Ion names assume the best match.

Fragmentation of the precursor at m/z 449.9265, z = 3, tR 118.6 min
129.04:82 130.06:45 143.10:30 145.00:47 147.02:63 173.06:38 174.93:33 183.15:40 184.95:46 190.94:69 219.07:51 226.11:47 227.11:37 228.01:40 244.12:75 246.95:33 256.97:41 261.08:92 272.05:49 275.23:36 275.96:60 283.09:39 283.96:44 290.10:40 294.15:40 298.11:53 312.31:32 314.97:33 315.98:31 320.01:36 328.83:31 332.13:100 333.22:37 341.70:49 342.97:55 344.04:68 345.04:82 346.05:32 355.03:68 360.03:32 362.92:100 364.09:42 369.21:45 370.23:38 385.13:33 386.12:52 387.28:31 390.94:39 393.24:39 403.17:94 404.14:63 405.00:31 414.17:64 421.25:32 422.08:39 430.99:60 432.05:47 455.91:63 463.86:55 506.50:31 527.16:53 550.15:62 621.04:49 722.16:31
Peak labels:
y1 147.02
y2 261.08
y3 332.13
y4 403.17
y5 550.15
b3 272.05
b6 527.16
y1-H2O 129.04
a3 244.12
b4 or y4-H2O 385.13
Match: TGIIAAVTAFAANK 0.99
Precursor mass error: +1.4 ppm
Explained intensity: 22%
Bond coverage: 7 of 13
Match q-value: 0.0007
Taxon: Homo sapiens
Measured neutral mass: 1346.758 Da
Order taken from the database: T1-I3, I4-A6, V7-A9

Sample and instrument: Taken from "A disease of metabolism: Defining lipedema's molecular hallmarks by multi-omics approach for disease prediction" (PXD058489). This one is from Homo sapiens. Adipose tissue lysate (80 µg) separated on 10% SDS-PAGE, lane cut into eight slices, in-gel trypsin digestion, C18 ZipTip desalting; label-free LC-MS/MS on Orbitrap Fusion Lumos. Recorded for this sample: run type: fraction series; material: subcutaneous adipose tissue; fraction: gel slice 1. Peptides were generated by digestion with trypsin. Run on Orbitrap Fusion Lumos. The fragment scans are low resolution (about ±0.5 m/z).